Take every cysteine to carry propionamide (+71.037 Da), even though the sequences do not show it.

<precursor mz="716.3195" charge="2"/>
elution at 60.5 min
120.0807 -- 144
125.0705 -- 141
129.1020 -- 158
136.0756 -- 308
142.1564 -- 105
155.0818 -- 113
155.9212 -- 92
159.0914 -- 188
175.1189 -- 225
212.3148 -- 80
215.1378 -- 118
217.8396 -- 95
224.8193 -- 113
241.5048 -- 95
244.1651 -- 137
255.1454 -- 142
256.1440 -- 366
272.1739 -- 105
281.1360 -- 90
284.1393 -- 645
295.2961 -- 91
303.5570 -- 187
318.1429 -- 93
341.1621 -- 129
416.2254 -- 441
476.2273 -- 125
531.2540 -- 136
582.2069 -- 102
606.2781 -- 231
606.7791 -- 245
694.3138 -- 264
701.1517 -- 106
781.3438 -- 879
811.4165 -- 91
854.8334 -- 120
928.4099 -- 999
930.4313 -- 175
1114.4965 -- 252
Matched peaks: y1 +R 175.12, y2 +P 272.17, y4 +GS 416.23, y5 +D 531.25, y6 +Y 694.31, y7 +S 781.34, y8 +F 928.41, y9 +W 1114.50, y10 2+ +P 606.28, b3 +YGP 318.14, y2-NH3 255.15, int GP 155.08, int PW-CO 256.14, int PW 284.14, int GPW 341.16, Imm-F 120.08, Imm-Y 136.08, Imm-W 159.09, y10 2+ 13C 606.78
Candidates:
- YGPWFSYDGSPR | 99%
Modified residues: none; Monoisotopic mass: 1430.6255 Da; Precursor error: -0.7 ppm; Share of listed intensity explained: 73%; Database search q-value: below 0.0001; Source protein: Putative phospholipase B-like 2 (PLBD2, Q2KIY5); Location: 447-458; Taxon: Bos taurus; Measured neutral mass: 1430.624 Da

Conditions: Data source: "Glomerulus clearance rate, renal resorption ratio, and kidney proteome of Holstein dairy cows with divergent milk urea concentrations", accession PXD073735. The sample analysed here came from Bos taurus. The sample: strain: German Holstein; material: kidney cortex and medulla; medium: total mixed ration, 15% crude protein. Enzymatic digestion was performed using trypsin. MS instrument: Q Exactive HF.